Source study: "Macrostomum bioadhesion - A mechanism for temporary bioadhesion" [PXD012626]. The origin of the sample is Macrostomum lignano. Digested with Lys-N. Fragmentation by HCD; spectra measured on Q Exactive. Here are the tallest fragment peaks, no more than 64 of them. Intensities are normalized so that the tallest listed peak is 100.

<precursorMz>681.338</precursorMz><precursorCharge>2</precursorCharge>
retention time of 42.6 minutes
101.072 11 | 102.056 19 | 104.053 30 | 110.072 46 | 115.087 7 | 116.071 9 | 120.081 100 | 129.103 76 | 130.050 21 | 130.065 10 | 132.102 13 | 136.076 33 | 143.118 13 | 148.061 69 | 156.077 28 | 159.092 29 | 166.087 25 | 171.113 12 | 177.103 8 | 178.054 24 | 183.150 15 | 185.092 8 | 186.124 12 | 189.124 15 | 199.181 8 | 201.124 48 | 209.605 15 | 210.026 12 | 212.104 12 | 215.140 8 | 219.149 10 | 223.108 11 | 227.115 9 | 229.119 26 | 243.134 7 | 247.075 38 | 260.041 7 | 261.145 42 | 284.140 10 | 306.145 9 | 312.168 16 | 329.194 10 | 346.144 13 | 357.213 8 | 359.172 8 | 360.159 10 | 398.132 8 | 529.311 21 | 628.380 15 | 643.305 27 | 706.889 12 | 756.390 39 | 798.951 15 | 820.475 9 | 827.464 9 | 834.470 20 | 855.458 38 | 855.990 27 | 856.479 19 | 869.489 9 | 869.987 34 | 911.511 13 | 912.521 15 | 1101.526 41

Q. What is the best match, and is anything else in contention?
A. KVEGNDLVMDLE [99%]

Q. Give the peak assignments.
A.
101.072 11 unknown | 102.056 19 imm E | 104.053 30 imm M | 110.072 46 unknown | 115.087 7 unknown | 116.071 9 unknown | 120.081 100 unknown | 129.103 76 unknown | 130.050 21 y1-H2O | 130.065 10 unknown | 132.102 13 unknown | 136.076 33 unknown | 143.118 13 unknown | 148.061 69 y1 | 156.077 28 unknown | 159.092 29 unknown | 166.087 25 unknown | 171.113 12 unknown | 177.103 8 unknown | 178.054 24 unknown | 183.150 15 unknown | 185.092 8 unknown | 186.124 12 unknown | 189.124 15 unknown | 199.181 8 unknown | 201.124 48 unknown | 209.605 15 unknown | 210.026 12 unknown | 212.104 12 unknown | 215.140 8 unknown | 219.149 10 unknown | 223.108 11 unknown | 227.115 9 unknown | 229.119 26 unknown | 243.134 7 y2-H2O | 247.075 38 unknown | 260.041 7 unknown | 261.145 42 y2 | 284.140 10 unknown | 306.145 9 unknown | 312.168 16 unknown | 329.194 10 unknown | 346.144 13 internal-VMD | 357.213 8 b3 | 359.172 8 unknown | 360.159 10 internal-MDL | 398.132 8 unknown | 529.311 21 unknown | 628.380 15 unknown | 643.305 27 b6 | 706.889 12 unknown | 756.390 39 b7 | 798.951 15 unknown | 820.475 9 unknown | 827.464 9 a8 | 834.470 20 unknown | 855.458 38 b8 | 855.990 27 unknown | 856.479 19 unknown | 869.489 9 unknown | 869.987 34 unknown | 911.511 13 unknown | 912.521 15 unknown | 1101.526 41 b10

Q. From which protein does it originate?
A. Pyruvate carboxylase (A0A1I8GUR2), residues 1177 to 1188; number of other genes with the same peptide: 3.

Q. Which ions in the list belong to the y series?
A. y1 and y2.